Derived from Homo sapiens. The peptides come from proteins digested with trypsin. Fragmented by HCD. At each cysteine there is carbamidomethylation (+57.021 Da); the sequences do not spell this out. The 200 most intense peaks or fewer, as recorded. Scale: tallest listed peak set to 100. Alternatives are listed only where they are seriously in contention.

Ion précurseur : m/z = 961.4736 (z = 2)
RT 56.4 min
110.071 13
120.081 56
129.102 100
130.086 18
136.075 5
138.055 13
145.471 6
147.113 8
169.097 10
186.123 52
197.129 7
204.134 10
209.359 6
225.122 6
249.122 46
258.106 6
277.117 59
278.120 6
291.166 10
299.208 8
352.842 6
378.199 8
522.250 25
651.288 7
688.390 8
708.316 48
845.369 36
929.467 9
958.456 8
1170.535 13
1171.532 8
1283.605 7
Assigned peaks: 110.071 [imm H], 120.081 [imm F], 129.102 [y1-18], 130.086 [y1-17], 147.113 [y1], 186.123 [y2-18], 204.134 [y2], 249.122 [a2], 277.117 [b2], 278.120 [b2 13C], 291.166 [y3], 299.208 [internal LGK], 378.199 [y4], 522.250 [y6], 651.288 [y7], 688.390 [b6], 708.316 [y8], 845.369 [y9], 929.467 [precursor-64^2+], 958.456 [y10], 1170.535 [y12-64], 1171.532 [y12-64 13C]
Leading candidate: FELGKLM(ox)ELHGEGSSSGK - 0.99
Monoisotopic mass: 1920.9251 Da
Bond coverage: 11 of 17
Protein: Small ribosomal subunit protein eS1 (RPS3A, P61247)
Location: 223-240
Species: Homo sapiens
Measured neutral mass: 1920.933 Da
Order taken from the database: F1-E2, L3-L6, M7-E8, G13-S14